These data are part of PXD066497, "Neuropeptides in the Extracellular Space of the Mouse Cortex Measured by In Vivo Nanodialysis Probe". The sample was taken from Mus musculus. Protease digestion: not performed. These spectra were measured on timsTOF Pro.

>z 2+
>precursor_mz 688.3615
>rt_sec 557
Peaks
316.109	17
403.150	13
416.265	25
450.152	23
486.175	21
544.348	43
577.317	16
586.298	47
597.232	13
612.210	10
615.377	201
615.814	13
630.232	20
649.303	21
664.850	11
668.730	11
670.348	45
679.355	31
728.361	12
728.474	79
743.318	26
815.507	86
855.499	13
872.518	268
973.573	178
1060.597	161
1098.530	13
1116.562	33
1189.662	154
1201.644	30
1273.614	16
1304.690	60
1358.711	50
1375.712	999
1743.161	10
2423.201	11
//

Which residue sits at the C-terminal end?
Q, glutamine.

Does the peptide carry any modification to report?
Modifications to report: none.

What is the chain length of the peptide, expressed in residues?
13 amino acid residues.

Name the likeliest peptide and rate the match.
{"ADESTGSIAKRLQ": 0.99}

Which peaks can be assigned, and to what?
316.109 = b3+, 403.150 = b4+, 416.265 = y3+, 486.175 = b5-H2O+, 544.348 = y4+, 630.232 = b7-H2O+, 679.355 = prec-H2O++, 728.474 = y6+, 743.318 = b8-H2O+, 815.507 = y7+, 855.499 = y8-NH3+, 872.518 = y8+, 973.573 = y9+, 1060.597 = y10+, 1116.562 = b11+, 1189.662 = y11+, 1304.690 = y12+, 1375.712 = prec+